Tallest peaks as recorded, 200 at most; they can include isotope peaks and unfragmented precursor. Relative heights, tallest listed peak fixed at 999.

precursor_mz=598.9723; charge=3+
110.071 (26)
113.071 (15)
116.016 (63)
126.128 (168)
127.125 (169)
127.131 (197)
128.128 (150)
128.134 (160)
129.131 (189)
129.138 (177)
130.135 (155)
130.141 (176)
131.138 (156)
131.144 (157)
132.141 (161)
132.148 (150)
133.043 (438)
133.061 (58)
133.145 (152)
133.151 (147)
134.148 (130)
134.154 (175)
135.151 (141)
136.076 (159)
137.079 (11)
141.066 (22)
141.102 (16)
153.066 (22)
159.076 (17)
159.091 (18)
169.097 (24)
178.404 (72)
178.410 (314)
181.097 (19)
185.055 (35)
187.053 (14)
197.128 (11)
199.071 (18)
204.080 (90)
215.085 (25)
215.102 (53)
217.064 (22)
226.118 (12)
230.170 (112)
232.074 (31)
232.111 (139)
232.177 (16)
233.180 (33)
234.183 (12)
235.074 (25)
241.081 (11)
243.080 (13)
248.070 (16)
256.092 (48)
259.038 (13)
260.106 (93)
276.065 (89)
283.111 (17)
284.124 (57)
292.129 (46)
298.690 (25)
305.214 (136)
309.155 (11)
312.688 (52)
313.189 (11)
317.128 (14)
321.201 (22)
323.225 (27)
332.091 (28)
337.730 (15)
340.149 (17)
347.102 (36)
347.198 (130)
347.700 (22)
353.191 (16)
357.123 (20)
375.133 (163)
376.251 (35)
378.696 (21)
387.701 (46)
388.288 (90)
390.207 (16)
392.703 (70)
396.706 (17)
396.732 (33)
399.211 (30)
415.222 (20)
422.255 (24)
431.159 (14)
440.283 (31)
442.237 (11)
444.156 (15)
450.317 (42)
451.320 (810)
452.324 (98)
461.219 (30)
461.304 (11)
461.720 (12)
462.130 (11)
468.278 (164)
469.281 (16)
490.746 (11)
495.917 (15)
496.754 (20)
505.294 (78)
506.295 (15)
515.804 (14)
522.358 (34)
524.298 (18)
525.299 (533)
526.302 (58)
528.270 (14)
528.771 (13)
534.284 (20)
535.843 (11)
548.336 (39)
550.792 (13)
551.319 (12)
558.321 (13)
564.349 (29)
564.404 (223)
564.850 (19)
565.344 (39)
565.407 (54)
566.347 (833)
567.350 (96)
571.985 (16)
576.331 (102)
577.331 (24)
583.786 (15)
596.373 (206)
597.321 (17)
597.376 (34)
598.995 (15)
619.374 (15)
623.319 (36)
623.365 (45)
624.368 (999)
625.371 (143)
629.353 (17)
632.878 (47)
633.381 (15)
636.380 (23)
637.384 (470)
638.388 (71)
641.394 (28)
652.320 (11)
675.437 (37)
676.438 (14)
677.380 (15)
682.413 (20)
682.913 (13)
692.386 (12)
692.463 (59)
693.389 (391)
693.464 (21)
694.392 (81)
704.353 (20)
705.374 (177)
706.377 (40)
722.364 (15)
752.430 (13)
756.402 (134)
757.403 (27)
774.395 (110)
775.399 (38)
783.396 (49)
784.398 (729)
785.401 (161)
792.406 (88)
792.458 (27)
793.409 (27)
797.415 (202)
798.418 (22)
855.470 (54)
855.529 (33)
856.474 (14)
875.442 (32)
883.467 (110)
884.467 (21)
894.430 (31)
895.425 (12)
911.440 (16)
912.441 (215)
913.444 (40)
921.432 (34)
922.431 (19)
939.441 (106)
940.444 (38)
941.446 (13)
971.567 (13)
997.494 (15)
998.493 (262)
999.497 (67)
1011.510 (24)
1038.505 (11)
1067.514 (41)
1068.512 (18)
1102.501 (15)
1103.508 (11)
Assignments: 451.32 [y1 +K(tmtpro)] | 566.35 [y2 +D] | 637.38 [y3 +A] | 797.42 [y4 +C(cam)] | 399.21 [y4^2] | 912.44 [y5 +D] | 1011.51 [y6 +V] | 468.28 [b1 +(tmtpro)-Y] | 525.30 [b2 +G] | 624.37 [b3 +V] | 784.40 [b4 +C(cam)] | 883.47 [b5 +V] | 998.49 [b6 +D] | 548.34 [y2-H2O] | 619.37 [y3-H2O] | 390.21 [y4-H2O^2] | 894.43 [y5-H2O] | 440.28 [a1] | 596.37 [a3] | 756.40 [a4] | 855.47 [a5] | 204.08 [internal C(cam)A-CO] | 215.10 [internal VD] | 232.07 [internal C(cam)A] | 232.11 [internal VC(cam)-CO] | 248.07 [internal DC(cam)-CO] | 260.11 [internal VC(cam)] | 276.07 [internal DC(cam)] | 317.13 [internal GVC(cam)] | 347.10 [internal DC(cam)A] | 375.13 [internal C(cam)VD] | 462.13 [internal DC(cam)AD] | 133.04 [C(cam) immonium] | 136.08 [Y immonium] | 305.21 [intact tag] | 126.13 [reporter] | 127.13 [reporter] | 127.13 [reporter] | 128.13 [reporter] | 128.13 [reporter] | 129.13 [reporter] | 129.14 [reporter] | 130.14 [reporter] | 130.14 [reporter] | 131.14 [reporter] | 131.14 [reporter] | 132.14 [reporter] | 132.15 [reporter] | 133.15 [reporter] | 133.15 [reporter] | 134.15 [reporter] | 134.15 [reporter] | 135.15 [reporter] | 137.08 [Y immonium isotope] | 452.32 [y1 isotope] | 469.28 [b1 isotope] | 526.30 [b2 isotope] | 567.35 [y2 isotope] | 597.38 [a3 isotope] | 625.37 [b3 isotope] | 638.39 [y3 isotope] | 757.40 [a4 isotope] | 785.40 [b4 isotope] | 798.42 [y4 isotope] | 856.47 [a5 isotope] | 884.47 [b5 isotope] | 895.43 [y5-H2O isotope] | 913.44 [y5 isotope] | 999.50 [b6 isotope]
Candidate: (tmtpro)-YGVC(cam)VDC(cam)ADK(tmtpro)
Reliability: firm
Runners-up: nothing close
Monoisotopic mass: 1793.8937 Da; Error: +0.7 ppm; Intensity explained: 70%; Cleavages seen: 9 of 9; Protein: Zinc finger and BTB domain-containing protein 10 (ZBTB10, Q96DT7); Protein positions: 802-811; Organism: Homo sapiens; Measured neutral mass: 1793.895 Da; Order taken from the database: none
Probably co-isolated: (tmtpro)-AEAESM(ox)YQIK(tmtpro)/3 at m/z 598.66, with 505.29 [b2] | 564.40 [y2] | 576.33 [b3] | 692.46 [y3] | 705.37 [b4] | 792.41 [b5] | 855.53 [y4] | 939.44 [b6] | 1102.50 [b7]

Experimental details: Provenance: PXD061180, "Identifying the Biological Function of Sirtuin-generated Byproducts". Organism of origin: Homo sapiens. Recorded for this sample: strain: HCT116; material: cell lysate; extract: soluble fraction after 48-58 °C heat gradient; multiplexed treatments: water control, O-acetyl-ADP-ribose, ADP-ribose, nicotinamide, NAD, AMP (1 mM each). Digestion was done with trypsin. The measurements used Orbitrap Fusion Lumos as the mass spectrometer and HCD for fragmentation.